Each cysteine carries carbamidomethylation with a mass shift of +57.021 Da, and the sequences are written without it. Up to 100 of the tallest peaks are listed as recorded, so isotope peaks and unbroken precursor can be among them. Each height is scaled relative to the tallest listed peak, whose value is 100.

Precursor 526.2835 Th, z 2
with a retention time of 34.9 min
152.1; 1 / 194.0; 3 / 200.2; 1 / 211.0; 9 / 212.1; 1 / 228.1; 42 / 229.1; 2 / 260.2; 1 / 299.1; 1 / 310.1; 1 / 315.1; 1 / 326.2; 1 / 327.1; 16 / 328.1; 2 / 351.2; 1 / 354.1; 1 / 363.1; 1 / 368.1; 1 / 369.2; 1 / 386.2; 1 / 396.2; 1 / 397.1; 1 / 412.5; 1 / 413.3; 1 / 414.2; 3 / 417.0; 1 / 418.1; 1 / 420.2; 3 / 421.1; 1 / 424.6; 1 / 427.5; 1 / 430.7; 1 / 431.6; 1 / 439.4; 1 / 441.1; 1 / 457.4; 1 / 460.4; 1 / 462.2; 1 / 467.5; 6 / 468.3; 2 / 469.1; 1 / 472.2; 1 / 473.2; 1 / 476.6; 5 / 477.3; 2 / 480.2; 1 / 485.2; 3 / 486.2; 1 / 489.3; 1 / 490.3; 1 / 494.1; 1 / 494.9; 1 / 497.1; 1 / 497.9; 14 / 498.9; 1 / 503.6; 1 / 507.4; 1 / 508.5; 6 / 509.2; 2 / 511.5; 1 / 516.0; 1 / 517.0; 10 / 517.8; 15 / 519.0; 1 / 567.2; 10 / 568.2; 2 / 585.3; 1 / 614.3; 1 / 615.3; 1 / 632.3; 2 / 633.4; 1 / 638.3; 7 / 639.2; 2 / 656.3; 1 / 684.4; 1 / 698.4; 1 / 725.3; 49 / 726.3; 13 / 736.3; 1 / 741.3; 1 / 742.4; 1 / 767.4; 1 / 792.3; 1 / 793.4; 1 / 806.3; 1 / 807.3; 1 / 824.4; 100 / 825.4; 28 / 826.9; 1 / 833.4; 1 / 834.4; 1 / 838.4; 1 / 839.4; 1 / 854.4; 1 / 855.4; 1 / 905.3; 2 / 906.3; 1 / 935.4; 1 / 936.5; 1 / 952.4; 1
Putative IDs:
1) VQVSAFCLK: firm
PTMs: only the fixed ones
Elemental formula: C47H78N12O13S
Precursor mass error: -0.7 ppm
Bond coverage: 7 of 8
Measured neutral mass: 1050.552 Da
Stretches of unproven order: C7-L8
Assigned peaks: b2-NH3 = 211.0 | b2 = 228.1 | b3 = 327.1 | b4 = 414.2 | y3 = 420.2 | y3 isotope = 421.1 | y8 2+ = 476.6 | b5 = 485.2 | b5 isotope = 486.2 | parent-H2O 2+ = 517.0 | y4 = 567.2 | y4 isotope = 568.2 | y5 = 638.3 | y5 isotope = 639.2 | y6 = 725.3 | y6 isotope = 726.3 | y7 = 824.4 | y7 isotope = 825.4 | b8 = 905.3 | b8 isotope = 906.3

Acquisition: Spectra were acquired by CID fragmentation; the instrument was Orbitrap Fusion ETD. Fragments were measured at unit resolution, so match them within 0.5 m/z. Source: synthetic peptides.